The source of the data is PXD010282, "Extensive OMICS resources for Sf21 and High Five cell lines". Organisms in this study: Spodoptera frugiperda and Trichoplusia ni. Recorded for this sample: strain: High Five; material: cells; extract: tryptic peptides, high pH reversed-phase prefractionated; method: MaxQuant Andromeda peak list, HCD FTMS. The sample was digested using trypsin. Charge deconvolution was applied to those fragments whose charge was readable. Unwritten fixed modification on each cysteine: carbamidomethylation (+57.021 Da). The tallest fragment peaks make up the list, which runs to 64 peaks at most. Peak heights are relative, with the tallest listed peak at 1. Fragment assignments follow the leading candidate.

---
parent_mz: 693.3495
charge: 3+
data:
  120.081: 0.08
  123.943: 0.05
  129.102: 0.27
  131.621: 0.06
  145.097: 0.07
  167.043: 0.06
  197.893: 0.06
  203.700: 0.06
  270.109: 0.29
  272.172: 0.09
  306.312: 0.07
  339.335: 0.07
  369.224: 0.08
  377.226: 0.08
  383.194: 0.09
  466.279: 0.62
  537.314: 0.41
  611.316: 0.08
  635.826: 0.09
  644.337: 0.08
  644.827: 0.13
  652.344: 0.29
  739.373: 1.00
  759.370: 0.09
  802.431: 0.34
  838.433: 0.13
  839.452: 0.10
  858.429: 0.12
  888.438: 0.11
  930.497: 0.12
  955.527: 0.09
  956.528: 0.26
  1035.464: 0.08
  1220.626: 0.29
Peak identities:
272.172 → y2
369.224 → y3
466.279 → y4
537.314 → y5
652.344 → y6
739.373 → y7
1220.626 → y12
270.109 → b3-H2O
145.097 → a2
383.194 → int. PGDL
Plausible peptides: {"TADELSLQPGDLVSDAPPPR": "90%"}
Modifications: none
Calculated monoisotopic mass: 2077.0328 Da
Mass error: -2.9 ppm
Matched intensity: 55%
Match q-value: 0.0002
Precursor neutral mass: 2077.027 Da
Order taken from the database: T1-Q8, P9-V13, P19-R20